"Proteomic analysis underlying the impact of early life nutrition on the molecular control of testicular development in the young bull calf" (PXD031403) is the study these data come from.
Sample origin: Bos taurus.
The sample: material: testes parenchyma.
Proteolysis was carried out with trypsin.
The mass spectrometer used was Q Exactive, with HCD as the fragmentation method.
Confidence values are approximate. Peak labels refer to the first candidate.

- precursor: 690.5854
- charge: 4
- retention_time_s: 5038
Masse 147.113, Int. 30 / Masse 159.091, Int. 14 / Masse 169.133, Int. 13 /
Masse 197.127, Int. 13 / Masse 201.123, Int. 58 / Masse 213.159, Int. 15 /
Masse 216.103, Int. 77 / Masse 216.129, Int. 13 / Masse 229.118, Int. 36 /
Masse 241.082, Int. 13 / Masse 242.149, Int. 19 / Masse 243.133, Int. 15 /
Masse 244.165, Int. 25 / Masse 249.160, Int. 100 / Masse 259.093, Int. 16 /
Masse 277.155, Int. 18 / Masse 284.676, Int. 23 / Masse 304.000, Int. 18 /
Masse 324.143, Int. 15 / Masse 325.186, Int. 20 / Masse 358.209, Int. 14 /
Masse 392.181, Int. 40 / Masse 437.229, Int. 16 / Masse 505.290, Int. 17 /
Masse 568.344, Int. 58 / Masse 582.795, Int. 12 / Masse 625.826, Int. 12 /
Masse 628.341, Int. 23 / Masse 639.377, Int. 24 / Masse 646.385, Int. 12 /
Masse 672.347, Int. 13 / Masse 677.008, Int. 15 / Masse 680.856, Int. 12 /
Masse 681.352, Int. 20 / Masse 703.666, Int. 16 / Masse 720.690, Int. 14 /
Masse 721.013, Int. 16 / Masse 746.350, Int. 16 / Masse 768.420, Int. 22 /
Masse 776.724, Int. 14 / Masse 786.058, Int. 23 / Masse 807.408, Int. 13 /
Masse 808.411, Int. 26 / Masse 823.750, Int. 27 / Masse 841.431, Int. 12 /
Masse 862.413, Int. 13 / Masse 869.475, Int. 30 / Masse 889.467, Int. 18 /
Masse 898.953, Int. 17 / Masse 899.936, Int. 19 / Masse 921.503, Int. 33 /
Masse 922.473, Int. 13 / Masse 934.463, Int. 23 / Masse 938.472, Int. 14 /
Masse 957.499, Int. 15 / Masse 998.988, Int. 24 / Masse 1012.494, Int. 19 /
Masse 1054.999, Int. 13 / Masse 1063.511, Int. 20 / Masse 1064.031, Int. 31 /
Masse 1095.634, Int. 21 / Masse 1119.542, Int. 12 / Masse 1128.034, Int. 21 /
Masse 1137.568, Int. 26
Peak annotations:
147.113	y1
505.290	y9²⁺
841.431	y15²⁺
898.953	y16²⁺
934.463	y17²⁺
998.988	y18²⁺
1063.511	y19²⁺
1128.034	y20²⁺
277.155	b2
392.181	b3
1054.999	y19-NH3²⁺
249.160	a2
Peptide: YLDLEEEADTTHAFDLGQNHSILK (highly likely)
Modified residues: none
Chemical formula: C121H183N31O43
Calculated mass: 2758.3086 Da
Explained intensity: 24%
Bond coverage: 10 of 23
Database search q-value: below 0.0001
Protein match: BAG family molecular chaperone regulator 5 (BAG5, Q2TA08)
Species: Bos taurus